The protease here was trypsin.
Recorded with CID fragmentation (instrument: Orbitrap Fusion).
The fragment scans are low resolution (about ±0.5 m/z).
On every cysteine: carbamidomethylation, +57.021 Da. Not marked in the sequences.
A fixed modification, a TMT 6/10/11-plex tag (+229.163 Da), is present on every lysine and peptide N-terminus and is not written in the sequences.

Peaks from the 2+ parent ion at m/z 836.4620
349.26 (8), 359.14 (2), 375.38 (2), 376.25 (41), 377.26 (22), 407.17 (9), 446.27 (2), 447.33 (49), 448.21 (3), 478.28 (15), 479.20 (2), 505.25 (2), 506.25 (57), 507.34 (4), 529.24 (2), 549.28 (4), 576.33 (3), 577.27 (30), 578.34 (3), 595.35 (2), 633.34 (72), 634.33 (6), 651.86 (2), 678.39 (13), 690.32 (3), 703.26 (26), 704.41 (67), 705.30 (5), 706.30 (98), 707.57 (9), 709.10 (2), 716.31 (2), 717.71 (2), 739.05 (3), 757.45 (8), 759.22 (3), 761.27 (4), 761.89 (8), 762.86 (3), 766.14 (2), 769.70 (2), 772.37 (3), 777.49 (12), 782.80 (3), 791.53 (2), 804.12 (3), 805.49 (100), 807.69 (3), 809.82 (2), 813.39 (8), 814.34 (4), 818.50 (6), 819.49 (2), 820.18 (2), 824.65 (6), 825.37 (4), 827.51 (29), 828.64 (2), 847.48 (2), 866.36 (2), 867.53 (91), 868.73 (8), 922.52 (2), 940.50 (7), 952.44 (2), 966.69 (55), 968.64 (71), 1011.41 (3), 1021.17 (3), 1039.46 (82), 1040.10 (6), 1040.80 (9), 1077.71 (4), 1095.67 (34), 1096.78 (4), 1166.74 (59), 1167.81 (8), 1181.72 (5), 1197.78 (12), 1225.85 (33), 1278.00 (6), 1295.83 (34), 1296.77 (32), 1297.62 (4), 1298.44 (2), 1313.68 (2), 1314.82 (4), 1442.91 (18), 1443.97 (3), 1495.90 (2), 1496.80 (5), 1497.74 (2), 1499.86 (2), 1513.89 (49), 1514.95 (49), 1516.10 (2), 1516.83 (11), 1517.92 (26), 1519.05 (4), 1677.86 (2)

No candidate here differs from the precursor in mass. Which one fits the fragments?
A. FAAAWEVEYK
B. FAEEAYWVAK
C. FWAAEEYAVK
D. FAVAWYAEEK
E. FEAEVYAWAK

Best fit: E
The b and y ions that match come to 6 for A, 13 for B, 8 for C, 11 for D and 17 for E.

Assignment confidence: near certain
Assigned peaks:
349.26: a1+
376.25: y1+
447.33: y2+
448.21: y2+ iso1
478.28: a2+
506.25: b2+
507.34: b2+ iso1
549.28: a3+
577.27: b3+
578.34: b3+ iso1
633.34: y3+
634.33: y3+ iso1
678.39: a4+
704.41: y4+
705.30: y4+ iso1
706.30: b4+
777.49: a5+
805.49: b5+
827.51: parent-H2O++
867.53: y5+
868.73: y5+ iso1
940.50: a6+
966.69: y6+
968.64: b6+
1039.46: b7+
1077.71: y7-H2O+
1095.67: y7+
1096.78: y7+ iso1
1166.74: y8+
1167.81: y8+ iso1
1197.78: a8+
1225.85: b8+
1295.83: y9+